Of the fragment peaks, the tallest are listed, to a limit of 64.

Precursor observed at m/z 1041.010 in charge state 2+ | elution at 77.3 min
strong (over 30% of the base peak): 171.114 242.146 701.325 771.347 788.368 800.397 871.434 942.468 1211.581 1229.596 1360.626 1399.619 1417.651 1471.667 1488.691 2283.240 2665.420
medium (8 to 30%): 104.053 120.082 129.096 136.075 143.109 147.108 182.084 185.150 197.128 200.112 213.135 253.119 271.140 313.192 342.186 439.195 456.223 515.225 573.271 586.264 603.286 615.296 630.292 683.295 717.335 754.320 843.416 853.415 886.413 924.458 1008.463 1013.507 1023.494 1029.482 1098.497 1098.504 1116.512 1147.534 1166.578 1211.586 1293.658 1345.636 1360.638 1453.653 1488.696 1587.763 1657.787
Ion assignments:
Imm-M 104.053
Imm-F 120.082
Imm-Y 136.075
internal-AV 171.114
y1 182.084
y2 253.119
b4 271.140
b6-NH3 439.195
b6 456.223
internal-PGSSLM 573.271
b7-NH3 586.264
b7 603.286
b8 717.335
b9-NH3 771.347
b9 788.368
b12 1029.482
b13-H2O 1098.497
b13 1116.512
b14-H2O 1211.581
b14 1229.596
y14 1293.658
b15 1360.626
b16-H2O 1399.619
b16 1417.651
b17-NH3 1471.667
b17 1488.691
b18 1587.763
Top hit: GAAAANFNAPGSSLMGAVAAVAY - very strong
Chemical formula: C91H141N25O29S
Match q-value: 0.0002
Observed mass: 2080.005 Da
Cleavage: one end was not made by the enzyme
Residues the ladder does not order: G1-A4, A5-N6, P10-S12, A19-V21

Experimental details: Proteins were cut into peptides with trypsin.